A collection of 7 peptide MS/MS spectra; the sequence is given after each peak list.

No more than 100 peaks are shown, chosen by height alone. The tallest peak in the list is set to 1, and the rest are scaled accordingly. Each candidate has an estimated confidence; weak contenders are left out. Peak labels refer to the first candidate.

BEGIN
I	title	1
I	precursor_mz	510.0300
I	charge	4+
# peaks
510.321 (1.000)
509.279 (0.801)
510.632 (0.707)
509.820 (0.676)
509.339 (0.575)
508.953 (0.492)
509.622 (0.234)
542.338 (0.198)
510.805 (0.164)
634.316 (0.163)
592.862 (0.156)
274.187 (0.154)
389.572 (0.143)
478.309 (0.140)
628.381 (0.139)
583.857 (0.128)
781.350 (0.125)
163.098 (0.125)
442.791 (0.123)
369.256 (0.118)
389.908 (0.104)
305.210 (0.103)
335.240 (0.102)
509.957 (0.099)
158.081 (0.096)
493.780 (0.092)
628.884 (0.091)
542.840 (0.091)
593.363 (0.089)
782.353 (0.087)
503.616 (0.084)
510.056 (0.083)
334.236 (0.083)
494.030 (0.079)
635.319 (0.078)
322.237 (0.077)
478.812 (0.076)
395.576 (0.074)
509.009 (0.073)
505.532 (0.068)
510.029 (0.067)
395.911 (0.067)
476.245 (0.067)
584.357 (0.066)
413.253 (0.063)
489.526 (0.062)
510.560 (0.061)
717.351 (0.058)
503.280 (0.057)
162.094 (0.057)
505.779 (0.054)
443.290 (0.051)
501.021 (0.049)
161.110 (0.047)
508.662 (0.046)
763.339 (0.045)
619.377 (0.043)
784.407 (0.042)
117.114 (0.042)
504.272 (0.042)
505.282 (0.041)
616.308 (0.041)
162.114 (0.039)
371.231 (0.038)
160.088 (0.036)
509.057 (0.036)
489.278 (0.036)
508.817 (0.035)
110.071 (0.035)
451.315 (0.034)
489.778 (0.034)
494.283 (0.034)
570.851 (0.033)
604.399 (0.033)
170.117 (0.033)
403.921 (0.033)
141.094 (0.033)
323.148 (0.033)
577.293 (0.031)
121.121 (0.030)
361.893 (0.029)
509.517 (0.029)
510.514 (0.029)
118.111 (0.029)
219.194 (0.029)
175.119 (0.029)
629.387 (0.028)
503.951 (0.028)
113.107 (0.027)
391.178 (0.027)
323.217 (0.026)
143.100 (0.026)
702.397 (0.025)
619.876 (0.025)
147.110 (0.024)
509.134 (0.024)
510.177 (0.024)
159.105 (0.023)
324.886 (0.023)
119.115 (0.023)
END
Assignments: 175.119 = y1 +R, 274.187 = y2 +V, 476.245 = y4 +SD, 577.293 = y5 +T, 634.316 = y6 +G, 781.350 = y7 +M[Oxidation], 391.178 = y7^2+, 369.256 = b1^2+ +[iTRAQ8plex]-K[iTRAQ8plex], 442.791 = b2^2+ +F, 478.309 = b3^2+ +A, 542.338 = b4^2+ +Q, 592.862 = b5^2+ +T, 628.381 = b6^2+ +A, 616.308 = y6-H2O, 717.351 = y7-CH4SO, 763.339 = y7-H2O, 583.857 = b5-H2O^2+, 619.377 = b6-H2O^2+, 493.780 = p-CH4SO^4+, 505.282 = p-H2O^4+, 505.532 = p-NH3^4+, 305.210 = intact tag, 113.107 = reporter, 117.114 = reporter, 118.111 = reporter, 119.115 = reporter, 121.121 = reporter, 443.290 = b2^2+ isotope, 478.812 = b3^2+ isotope, 494.030 = p-CH4SO^4+ isotope, 494.283 = p-CH4SO^4+ 2nd isotope, 505.779 = p-NH3^4+ isotope, 542.840 = b4^2+ isotope, 584.357 = b5-H2O^2+ isotope, 593.363 = b5^2+ isotope, 619.876 = b6-H2O^2+ isotope, 628.884 = b6^2+ isotope, 629.387 = b6^2+ 2nd isotope, 635.319 = y6 isotope, 782.353 = y7 isotope
Peptide call: [iTRAQ8plex]-K[iTRAQ8plex]FAQTAM[Oxidation]GTSDVR with an M+1 precursor (0.99)
Formula: C73[13C]14H146N24[15N]2O27S | Observed mass: 2036.091 Da (M+1 peak)

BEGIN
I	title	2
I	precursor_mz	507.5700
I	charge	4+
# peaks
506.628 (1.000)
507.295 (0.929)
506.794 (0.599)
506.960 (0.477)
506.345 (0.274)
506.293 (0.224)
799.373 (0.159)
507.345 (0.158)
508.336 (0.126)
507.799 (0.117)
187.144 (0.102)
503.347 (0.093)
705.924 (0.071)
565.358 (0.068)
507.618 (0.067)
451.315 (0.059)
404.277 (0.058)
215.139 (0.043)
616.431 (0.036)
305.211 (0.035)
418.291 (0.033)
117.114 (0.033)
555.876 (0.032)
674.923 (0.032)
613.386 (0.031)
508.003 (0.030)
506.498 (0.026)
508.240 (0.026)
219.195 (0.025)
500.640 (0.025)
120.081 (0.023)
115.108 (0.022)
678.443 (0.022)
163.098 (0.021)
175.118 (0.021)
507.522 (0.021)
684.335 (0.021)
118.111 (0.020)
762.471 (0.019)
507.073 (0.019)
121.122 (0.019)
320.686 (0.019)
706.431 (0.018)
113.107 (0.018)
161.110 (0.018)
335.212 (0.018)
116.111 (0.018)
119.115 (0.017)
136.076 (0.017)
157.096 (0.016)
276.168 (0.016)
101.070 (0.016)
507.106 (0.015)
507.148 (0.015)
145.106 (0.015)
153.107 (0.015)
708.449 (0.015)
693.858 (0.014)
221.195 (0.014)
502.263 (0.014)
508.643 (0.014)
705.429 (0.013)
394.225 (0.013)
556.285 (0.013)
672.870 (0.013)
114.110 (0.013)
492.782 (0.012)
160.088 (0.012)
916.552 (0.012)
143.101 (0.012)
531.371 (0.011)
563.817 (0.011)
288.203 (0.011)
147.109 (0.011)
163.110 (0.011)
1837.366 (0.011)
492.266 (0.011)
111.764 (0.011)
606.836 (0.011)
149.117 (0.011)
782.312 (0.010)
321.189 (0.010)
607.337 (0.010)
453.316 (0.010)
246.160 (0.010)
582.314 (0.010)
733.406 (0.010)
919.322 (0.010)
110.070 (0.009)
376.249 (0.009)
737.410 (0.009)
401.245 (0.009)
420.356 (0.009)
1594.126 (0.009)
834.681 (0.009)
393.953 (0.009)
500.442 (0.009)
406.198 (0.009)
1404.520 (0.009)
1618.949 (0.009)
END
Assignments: 451.315 = y1 +K[iTRAQ8plex], 565.358 = y2 +N, 678.443 = y3 +L, 555.876 = y4^2+ +K[iTRAQ8plex], 613.386 = y5^2+ +D, 705.924 = y7^2+ +GQ, 762.471 = y8^2+ +L, 404.277 = b1 +[iTRAQ8plex]-V, 503.347 = b2 +V, 616.431 = b3 +L, 916.552 = b6 +GQD, 674.923 = b7^2+ +K[iTRAQ8plex], 733.406 = int. GQDK[iTRAQ8plex], 101.070 = imm Q, 305.211 = intact tag, 113.107 = reporter, 114.110 = reporter, 115.108 = reporter, 116.111 = reporter, 117.114 = reporter, 118.111 = reporter, 119.115 = reporter, 121.122 = reporter, 706.431 = y7^2+ isotope
Peptide call: [iTRAQ8plex]-VVLGQDK[iTRAQ8plex]LNK[iTRAQ8plex] with an M+1 precursor (0.99)
Formula: C70[13C]21H160N23[15N]3O24 | Observed mass: 2026.251 Da (M+1 peak)

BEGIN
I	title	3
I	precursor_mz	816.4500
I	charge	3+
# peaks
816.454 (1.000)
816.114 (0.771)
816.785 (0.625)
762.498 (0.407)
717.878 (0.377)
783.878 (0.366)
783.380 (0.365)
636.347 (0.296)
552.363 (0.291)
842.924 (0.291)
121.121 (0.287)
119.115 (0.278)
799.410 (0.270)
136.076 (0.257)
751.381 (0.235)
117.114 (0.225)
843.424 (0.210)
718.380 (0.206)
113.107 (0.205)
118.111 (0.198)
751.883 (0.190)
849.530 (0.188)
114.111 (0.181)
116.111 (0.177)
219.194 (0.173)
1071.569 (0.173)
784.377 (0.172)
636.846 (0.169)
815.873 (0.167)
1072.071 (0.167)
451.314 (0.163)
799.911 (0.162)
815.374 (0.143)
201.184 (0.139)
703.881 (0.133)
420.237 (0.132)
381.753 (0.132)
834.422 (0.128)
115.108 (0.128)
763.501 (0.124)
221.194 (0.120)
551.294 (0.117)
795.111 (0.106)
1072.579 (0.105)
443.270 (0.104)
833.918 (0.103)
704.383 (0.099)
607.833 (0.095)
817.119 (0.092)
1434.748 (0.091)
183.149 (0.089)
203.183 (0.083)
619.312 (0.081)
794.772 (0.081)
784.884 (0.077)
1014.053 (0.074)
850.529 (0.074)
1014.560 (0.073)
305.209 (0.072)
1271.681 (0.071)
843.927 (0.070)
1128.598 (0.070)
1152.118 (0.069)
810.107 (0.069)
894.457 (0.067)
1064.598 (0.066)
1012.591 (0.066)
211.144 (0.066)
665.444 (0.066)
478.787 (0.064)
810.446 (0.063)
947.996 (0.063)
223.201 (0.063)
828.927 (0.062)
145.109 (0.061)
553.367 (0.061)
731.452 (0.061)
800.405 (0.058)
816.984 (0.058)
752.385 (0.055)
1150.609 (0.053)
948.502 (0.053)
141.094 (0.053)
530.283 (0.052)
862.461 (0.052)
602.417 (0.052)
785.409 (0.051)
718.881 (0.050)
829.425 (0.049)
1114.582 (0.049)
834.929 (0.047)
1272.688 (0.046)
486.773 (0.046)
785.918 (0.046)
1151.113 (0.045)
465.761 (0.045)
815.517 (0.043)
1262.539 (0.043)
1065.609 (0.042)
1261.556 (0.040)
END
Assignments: 451.314 = y1 +K[iTRAQ8plex], 552.363 = y2 +T, 665.444 = y3 +I, 762.498 = y4 +P, 381.753 = y4^2+, 849.530 = y5 +S, 1012.591 = y6 +Y, 1014.053 = y15^2+, 420.237 = b1 +[iTRAQ8plex]-D, 486.773 = b6^2+, 551.294 = b7^2+ +E, 607.833 = b8^2+ +L, 1271.681 = b9 +G, 636.347 = b9^2+, 1434.748 = b10 +Y, 717.878 = b10^2+, 799.410 = b11^2+ +Y, 842.924 = b12^2+ +S, 947.996 = b14^2+ +PI, 833.918 = b12-H2O^2+, 834.422 = b12-NH3^2+, 810.107 = p-H2O^3+, 816.114 = p^3+, 183.149 = int. PI-CO, 211.144 = int. PI, 136.076 = imm Y, 305.209 = intact tag, 113.107 = reporter, 114.111 = reporter, 115.108 = reporter, 116.111 = reporter, 117.114 = reporter, 118.111 = reporter, 119.115 = reporter, 121.121 = reporter, 553.367 = y2 isotope, 636.846 = b9^2+ isotope, 718.380 = b10^2+ isotope, 718.881 = b10^2+ 2nd isotope, 763.501 = y4 isotope, 799.911 = b11^2+ isotope, 810.446 = p-H2O^3+ isotope, 816.454 = p^3+ isotope, 816.785 = p^3+ 2nd isotope, 817.119 = p^3+ 3rd isotope, 834.929 = b12-NH3^2+ isotope, 843.424 = b12^2+ isotope, 843.927 = b12^2+ 2nd isotope, 850.529 = y5 isotope, 948.502 = b14^2+ isotope, 1014.560 = y15^2+ isotope, 1272.688 = b9 isotope
Peptide call: [iTRAQ8plex]-DGRPIEELGYYSPITK[iTRAQ8plex] with an M+1 precursor (0.99)
Formula: C97[13C]14H176N26[15N]2O33 | Observed mass: 2446.328 Da (M+1 peak)

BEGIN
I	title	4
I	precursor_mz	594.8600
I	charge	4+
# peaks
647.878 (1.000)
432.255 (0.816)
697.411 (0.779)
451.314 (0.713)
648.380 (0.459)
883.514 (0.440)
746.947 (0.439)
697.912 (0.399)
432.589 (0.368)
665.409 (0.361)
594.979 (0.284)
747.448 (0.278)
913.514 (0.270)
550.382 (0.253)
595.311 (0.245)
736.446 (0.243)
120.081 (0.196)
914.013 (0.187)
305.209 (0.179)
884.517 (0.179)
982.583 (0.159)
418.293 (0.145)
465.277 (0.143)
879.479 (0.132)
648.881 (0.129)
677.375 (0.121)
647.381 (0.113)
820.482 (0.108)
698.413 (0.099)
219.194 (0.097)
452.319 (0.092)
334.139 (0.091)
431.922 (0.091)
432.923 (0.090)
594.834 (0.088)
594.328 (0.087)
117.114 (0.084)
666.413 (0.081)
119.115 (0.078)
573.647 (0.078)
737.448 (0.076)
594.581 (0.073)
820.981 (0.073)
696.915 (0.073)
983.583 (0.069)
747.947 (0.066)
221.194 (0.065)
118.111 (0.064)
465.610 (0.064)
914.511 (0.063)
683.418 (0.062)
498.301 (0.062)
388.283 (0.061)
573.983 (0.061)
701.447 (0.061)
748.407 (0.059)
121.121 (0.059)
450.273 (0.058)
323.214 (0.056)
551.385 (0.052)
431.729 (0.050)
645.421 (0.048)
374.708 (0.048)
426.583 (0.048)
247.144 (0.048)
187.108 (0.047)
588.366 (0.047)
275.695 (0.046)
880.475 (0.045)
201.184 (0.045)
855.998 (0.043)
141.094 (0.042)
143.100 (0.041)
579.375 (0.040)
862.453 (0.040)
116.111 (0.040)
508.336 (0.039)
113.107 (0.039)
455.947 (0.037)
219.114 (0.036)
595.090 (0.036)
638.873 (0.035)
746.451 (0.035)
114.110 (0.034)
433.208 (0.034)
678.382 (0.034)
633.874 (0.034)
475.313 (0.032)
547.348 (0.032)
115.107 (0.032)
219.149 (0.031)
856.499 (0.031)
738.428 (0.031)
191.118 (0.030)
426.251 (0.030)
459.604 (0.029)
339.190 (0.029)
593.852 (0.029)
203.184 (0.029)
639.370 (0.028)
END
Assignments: 451.314 = y1 +K[iTRAQ8plex], 550.382 = y2 +V, 275.695 = y2^2+, 665.409 = y3 +D, 736.446 = y4 +A, 883.514 = y5 +F, 982.583 = y6 +V, 418.293 = b1 +[iTRAQ8plex]-I, 475.313 = b2 +G, 677.375 = b4 +SD, 748.407 = b5 +A, 862.453 = b6 +N, 647.878 = b7^2+ +K[iTRAQ8plex], 697.411 = b8^2+ +V, 746.947 = b9^2+ +V, 820.482 = b10^2+ +F, 855.998 = b11^2+ +A, 913.514 = b12^2+ +D, 638.873 = b7-H2O^2+, 738.428 = b9-NH3^2+, 219.149 = int. VF-CO, 247.144 = int. VF, 334.139 = int. FAD, 433.208 = int. VFAD, 547.348 = int. NK[iTRAQ8plex], 305.209 = intact tag, 113.107 = reporter, 114.110 = reporter, 115.107 = reporter, 116.111 = reporter, 117.114 = reporter, 118.111 = reporter, 119.115 = reporter, 121.121 = reporter, 452.319 = y1 isotope, 551.385 = y2 isotope, 639.370 = b7-H2O^2+ isotope, 648.380 = b7^2+ isotope, 648.881 = b7^2+ 2nd isotope, 666.413 = y3 isotope, 678.382 = b4 isotope, 697.912 = b8^2+ isotope, 698.413 = b8^2+ 2nd isotope, 737.448 = y4 isotope, 747.448 = b9^2+ isotope, 747.947 = b9^2+ 2nd isotope, 820.981 = b10^2+ isotope, 856.499 = b11^2+ isotope, 884.517 = y5 isotope, 914.013 = b12^2+ isotope, 914.511 = b12^2+ 2nd isotope, 983.583 = y6 isotope
Peptide call: [iTRAQ8plex]-IGSDANK[iTRAQ8plex]VVFADVK[iTRAQ8plex] with an M+1 precursor (0.99)
Formula: C86[13C]21H179N26[15N]3O30 | Observed mass: 2375.411 Da (M+1 peak)

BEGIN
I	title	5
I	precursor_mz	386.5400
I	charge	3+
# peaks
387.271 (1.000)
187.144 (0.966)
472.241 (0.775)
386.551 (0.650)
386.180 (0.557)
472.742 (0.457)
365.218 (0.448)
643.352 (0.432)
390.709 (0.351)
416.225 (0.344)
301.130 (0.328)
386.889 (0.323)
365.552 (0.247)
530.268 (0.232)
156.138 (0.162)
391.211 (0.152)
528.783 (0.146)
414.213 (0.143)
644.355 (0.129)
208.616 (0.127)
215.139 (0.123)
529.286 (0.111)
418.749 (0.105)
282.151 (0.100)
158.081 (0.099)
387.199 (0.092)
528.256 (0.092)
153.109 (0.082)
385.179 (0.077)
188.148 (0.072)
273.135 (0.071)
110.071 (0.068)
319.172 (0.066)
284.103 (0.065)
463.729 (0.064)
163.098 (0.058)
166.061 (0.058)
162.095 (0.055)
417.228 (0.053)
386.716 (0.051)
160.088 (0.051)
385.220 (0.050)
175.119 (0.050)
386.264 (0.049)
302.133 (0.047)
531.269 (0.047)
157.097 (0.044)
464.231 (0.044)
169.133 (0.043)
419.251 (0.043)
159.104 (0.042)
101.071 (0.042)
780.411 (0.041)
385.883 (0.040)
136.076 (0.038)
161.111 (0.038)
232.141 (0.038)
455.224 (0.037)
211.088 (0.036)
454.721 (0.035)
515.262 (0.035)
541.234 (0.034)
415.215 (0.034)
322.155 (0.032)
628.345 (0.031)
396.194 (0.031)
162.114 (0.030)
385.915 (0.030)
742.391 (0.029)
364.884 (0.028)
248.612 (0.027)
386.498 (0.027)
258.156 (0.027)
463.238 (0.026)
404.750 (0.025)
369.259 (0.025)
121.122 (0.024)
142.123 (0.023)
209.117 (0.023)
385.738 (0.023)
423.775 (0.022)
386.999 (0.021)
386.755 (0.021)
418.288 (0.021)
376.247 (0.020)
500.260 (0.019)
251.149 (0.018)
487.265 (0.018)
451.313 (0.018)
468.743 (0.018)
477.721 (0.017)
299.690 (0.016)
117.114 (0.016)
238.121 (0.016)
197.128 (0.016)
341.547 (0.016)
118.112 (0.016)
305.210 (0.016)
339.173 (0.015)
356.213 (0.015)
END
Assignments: 175.119 = y1 +R, 232.141 = y2 +G, 319.172 = y3 +S, 160.088 = y3^2+, 416.225 = y4 +P, 208.616 = y4^2+, 530.268 = y5 +N, 643.352 = y6 +L, 780.411 = y7 +H, 390.709 = y7^2+, 472.241 = y8^2+ +Y, 528.783 = y9^2+ +I, 215.139 = b2 +TI, 515.262 = b4 +YH, 628.345 = b5 +L, 742.391 = b6 +N, 463.238 = y8-H2O^2+, 463.729 = y8-NH3^2+, 197.128 = b2-H2O, 455.224 = b8-NH3^2+, 187.144 = a2, 487.265 = a4, 251.149 = int. HL, 273.135 = int. YH-CO, 301.130 = int. YH, 414.213 = int. IYH, 528.256 = int. YHLN, 110.071 = imm H, 136.076 = imm Y, 117.114 = reporter, 118.112 = reporter, 121.122 = reporter, 188.148 = a2 isotope, 209.117 = y4^2+ isotope, 302.133 = int. YH isotope, 391.211 = y7^2+ isotope, 415.215 = int. IYH isotope, 417.228 = y4 isotope, 464.231 = y8-NH3^2+ isotope, 472.742 = y8^2+ isotope, 529.286 = y9^2+ isotope, 531.269 = y5 isotope, 644.355 = y6 isotope
Peptide call: TIYHLNPSGR (0.99)
Formula: C51H80N16O15 | Error: -0.6 ppm | Observed mass: 1156.598 Da

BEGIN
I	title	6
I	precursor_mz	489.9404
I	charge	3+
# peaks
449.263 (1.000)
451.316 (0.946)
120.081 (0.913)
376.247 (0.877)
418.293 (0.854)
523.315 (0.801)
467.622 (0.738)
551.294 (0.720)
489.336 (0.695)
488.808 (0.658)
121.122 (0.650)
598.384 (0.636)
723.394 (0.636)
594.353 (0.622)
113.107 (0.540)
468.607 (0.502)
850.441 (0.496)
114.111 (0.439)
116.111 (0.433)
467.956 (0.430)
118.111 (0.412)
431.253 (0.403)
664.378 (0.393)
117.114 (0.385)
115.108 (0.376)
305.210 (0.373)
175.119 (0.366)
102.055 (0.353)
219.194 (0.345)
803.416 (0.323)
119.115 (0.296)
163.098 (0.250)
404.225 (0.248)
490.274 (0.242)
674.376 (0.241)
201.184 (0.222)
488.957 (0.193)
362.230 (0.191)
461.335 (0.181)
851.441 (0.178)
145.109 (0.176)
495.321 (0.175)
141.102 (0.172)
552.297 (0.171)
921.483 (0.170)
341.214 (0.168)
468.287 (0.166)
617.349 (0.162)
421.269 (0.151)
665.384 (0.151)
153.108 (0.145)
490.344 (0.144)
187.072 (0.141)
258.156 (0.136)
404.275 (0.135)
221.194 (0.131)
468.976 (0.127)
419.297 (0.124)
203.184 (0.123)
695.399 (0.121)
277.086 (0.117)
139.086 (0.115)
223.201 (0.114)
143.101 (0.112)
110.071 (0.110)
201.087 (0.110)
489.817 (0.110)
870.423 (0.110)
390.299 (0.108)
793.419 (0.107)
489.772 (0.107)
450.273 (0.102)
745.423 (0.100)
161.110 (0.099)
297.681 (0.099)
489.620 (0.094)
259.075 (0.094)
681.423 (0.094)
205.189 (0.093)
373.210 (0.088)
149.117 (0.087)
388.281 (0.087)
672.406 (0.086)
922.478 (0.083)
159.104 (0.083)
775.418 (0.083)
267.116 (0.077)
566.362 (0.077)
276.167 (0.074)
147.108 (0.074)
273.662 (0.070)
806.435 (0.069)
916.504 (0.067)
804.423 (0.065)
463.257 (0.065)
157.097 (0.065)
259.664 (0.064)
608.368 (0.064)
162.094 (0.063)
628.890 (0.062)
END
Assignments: 175.119 = y1 +R, 276.167 = y2 +T, 404.225 = y3 +Q, 551.294 = y4 +F, 664.378 = y5 +L, 793.419 = y6 +Q[Deamidated], 850.441 = y7 +G, 921.483 = y8 +A, 362.230 = b1 +[iTRAQ8plex]-G, 449.263 = b2 +S, 617.349 = b4 +PA, 674.376 = b5 +G, 803.416 = b6 +Q[Deamidated], 916.504 = b7 +L, 258.156 = y2-H2O, 431.253 = b2-H2O, 421.269 = a2, 305.210 = intact tag, 113.107 = reporter, 114.111 = reporter, 115.108 = reporter, 116.111 = reporter, 117.114 = reporter, 118.111 = reporter, 119.115 = reporter, 121.122 = reporter, 552.297 = y4 isotope, 665.384 = y5 isotope, 804.423 = b6 isotope, 851.441 = y7 isotope, 922.478 = y8 isotope
Peptide call: [iTRAQ8plex]-GSPAGQ[Deamidated]LFQTR with an M+1 precursor (0.90)
Formula: C57[13C]7H103N18[15N]O20 | Observed mass: 1466.799 Da (M+1 peak)

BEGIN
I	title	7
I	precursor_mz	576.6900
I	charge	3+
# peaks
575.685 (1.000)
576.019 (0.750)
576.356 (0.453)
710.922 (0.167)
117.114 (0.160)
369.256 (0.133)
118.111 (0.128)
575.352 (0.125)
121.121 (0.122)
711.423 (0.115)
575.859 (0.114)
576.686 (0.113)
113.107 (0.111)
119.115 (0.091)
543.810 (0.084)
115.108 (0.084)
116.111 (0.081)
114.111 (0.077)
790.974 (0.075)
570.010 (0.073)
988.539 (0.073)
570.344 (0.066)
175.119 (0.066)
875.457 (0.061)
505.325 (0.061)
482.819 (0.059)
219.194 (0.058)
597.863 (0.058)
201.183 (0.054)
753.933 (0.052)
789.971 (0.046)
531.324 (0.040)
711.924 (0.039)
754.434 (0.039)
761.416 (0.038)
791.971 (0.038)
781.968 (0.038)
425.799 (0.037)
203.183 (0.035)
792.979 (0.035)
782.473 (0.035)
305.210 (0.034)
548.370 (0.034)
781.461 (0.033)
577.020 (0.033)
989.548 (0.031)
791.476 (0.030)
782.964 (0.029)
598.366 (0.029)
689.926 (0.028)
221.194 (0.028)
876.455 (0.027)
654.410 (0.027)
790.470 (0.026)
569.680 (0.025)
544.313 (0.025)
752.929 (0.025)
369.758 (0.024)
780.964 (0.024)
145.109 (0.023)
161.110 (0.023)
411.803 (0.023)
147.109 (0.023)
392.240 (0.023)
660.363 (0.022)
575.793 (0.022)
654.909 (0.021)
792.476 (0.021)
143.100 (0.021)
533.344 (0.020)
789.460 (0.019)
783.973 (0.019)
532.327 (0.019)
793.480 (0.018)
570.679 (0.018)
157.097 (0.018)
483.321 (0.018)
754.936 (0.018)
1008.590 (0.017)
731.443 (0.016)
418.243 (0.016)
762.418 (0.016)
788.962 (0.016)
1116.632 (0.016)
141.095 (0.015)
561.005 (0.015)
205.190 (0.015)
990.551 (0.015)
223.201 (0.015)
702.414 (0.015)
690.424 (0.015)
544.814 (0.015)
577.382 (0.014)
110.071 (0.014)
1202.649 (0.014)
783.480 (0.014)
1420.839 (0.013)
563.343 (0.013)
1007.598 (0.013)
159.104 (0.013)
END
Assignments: 175.119 = y1 +R, 418.243 = y4 +ATA, 531.324 = y5 +L, 660.363 = y6 +E, 761.416 = y7 +T, 875.457 = y8 +N, 988.539 = y9 +L, 369.256 = b1^2+ +[iTRAQ8plex]-K[iTRAQ8plex], 425.799 = b2^2+ +L, 482.819 = b3^2+ +N, 533.344 = b4^2+ +T, 597.863 = b5^2+ +E, 654.410 = b6^2+ +L, 689.926 = b7^2+ +A, 731.443 = b8-H2O^2+, 569.680 = p-H2O^3+, 570.010 = p-NH3^3+, 575.685 = p^3+, 305.210 = intact tag, 113.107 = reporter, 114.111 = reporter, 115.108 = reporter, 116.111 = reporter, 117.114 = reporter, 118.111 = reporter, 119.115 = reporter, 121.121 = reporter, 369.758 = b1^2+ isotope, 483.321 = b3^2+ isotope, 532.327 = y5 isotope, 570.344 = p-NH3^3+ isotope, 570.679 = p-NH3^3+ 2nd isotope, 576.019 = p^3+ isotope, 576.356 = p^3+ 2nd isotope, 576.686 = p^3+ 3rd isotope, 598.366 = b5^2+ isotope, 654.909 = b6^2+ isotope, 690.424 = b7^2+ isotope, 762.418 = y7 isotope, 876.455 = y8 isotope, 989.548 = y9 isotope, 990.551 = y9 2nd isotope
Peptide call: [iTRAQ8plex]-K[iTRAQ8plex]LNTELATAR with an M+3 precursor (0.99)
Formula: C61[13C]14H133N21[15N]2O22 | Observed mass: 1727.048 Da (M+3 peak)

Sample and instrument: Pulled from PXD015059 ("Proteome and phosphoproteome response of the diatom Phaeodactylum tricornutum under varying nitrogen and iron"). The material is from Phaeodactylum tricornutum. Cleavage enzyme: trypsin. The measurements were made on LTQ Orbitrap Velos.